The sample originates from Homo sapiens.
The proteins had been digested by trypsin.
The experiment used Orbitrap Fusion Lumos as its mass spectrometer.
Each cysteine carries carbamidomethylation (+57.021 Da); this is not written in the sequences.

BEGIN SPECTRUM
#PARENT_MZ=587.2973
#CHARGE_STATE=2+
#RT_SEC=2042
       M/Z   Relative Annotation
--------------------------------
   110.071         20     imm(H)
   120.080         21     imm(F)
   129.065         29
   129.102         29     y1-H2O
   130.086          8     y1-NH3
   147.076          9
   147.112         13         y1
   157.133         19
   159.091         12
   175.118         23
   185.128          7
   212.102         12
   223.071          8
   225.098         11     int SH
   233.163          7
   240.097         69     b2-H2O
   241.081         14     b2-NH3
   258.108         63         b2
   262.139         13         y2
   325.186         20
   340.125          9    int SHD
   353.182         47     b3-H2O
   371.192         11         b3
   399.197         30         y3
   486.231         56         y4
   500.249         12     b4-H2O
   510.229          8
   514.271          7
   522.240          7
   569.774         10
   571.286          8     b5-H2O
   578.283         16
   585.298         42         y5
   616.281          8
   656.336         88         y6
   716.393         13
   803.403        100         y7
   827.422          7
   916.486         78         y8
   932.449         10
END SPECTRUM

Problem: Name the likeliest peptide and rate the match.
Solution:
1. EQLFAVSHDK (99%)

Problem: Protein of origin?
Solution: Presequence protease, mitochondrial (PITRM1, Q5JRX3), residues 991 to 1000.